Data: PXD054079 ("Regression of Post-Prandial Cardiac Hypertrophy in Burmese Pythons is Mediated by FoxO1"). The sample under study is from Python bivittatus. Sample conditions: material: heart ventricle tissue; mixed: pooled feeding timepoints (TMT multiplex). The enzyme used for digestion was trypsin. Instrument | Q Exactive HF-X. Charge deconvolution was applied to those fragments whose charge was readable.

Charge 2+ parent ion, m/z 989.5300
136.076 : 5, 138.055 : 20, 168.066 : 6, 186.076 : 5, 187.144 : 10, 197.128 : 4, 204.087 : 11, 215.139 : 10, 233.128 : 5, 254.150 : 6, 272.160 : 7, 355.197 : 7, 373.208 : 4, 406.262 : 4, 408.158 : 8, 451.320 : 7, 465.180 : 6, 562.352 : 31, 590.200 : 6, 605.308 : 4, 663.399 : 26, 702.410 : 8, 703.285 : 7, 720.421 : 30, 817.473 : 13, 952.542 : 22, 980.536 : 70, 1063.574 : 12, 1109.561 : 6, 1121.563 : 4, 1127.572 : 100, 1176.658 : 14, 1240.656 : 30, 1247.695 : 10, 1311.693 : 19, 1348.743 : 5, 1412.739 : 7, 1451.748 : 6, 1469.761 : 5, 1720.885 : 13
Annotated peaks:
406.262 → b1
562.352 → b3
663.399 → b4
720.421 → b5
817.473 → b6
980.536 → b7
1127.572 → b8
1240.656 → b9
1311.693 → b10
1412.739 → b11
1469.761 → b12
702.410 → b5-H2O
1063.574 → b8-CH4SO
1109.561 → b8-H2O
1176.658 → b9-CH4SO
1247.695 → b10-CH4SO
1348.743 → b11-CH4SO
1451.748 → b12-H2O
952.542 → a7
187.144 → internal LT-CO
197.128 → internal LT-H2O
215.139 → internal LT
254.150 → internal TGL-H2O
272.160 → internal TGL
355.197 → internal VTGP
373.208 → internal TGLT
408.158 → internal PYM(ox)
465.180 → internal GPYM(ox)
136.076 → Imm-Y
Candidate sequences:
- (tmtpro)-TGVTGPYM(ox)LATGLTLY (prob. 0.99)
Modified residues: a TMTpro tag on the N-terminus and oxidation on M8; Mass error: +0.0 ppm; Explained intensity: 85%; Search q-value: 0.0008; Protein's organism: Python bivittatus; Specificity: one end was not made by the enzyme; Residues whose order the peaks leave open: G2-V3, L13-Y16